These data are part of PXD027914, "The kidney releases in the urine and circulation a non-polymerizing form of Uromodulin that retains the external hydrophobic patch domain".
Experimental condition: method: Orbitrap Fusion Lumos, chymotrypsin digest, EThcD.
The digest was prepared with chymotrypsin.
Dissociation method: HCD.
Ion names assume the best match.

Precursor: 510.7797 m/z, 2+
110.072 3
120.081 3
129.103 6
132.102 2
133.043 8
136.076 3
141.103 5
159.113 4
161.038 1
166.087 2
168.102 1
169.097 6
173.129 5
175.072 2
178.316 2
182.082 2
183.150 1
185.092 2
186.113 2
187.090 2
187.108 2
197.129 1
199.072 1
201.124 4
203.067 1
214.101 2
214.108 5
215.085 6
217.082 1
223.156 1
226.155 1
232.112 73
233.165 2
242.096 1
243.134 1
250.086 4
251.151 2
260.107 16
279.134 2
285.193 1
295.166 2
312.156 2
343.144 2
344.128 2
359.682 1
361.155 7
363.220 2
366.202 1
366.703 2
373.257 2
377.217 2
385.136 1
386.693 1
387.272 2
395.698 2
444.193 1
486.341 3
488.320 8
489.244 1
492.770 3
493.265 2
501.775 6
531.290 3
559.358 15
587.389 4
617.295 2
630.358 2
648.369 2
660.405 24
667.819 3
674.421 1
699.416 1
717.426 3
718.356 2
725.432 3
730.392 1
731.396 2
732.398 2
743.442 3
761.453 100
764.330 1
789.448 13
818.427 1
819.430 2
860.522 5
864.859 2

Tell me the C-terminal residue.
The residue is leucine or isoleucine (L/I).

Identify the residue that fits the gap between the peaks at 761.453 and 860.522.
The separation is 99.069, consistent with valine (V) at residue mass 99.068.

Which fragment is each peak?
y1 (132.102), y3 (387.272), y4 (488.320), y5 (559.358), y6 (660.405), y7 (761.453), y8 (860.522), b2 (260.107), b3 (361.155), b7++ (395.698), y7-H2O (743.442), b2-H2O (242.096), b3-H2O (343.144), b4-H2O (444.193), b7-H2O++ (386.693), a1 (133.043), a2 (232.112), precursor-H2O++ (501.775), int(VT-CO) (173.129), int(VT) (201.124)

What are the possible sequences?
  C(+57.02)VTTATRVL (prob. 0.99)

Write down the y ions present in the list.
y1, y3, y4, y5, y6, y7 and y8.

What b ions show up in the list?
b2, b3 and b7.

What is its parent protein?
Secreted Ly-6/uPAR domain-containing protein 2 (SLURP2, P0DP57), residues 47 to 55; it is shared, with other genes numbering 1.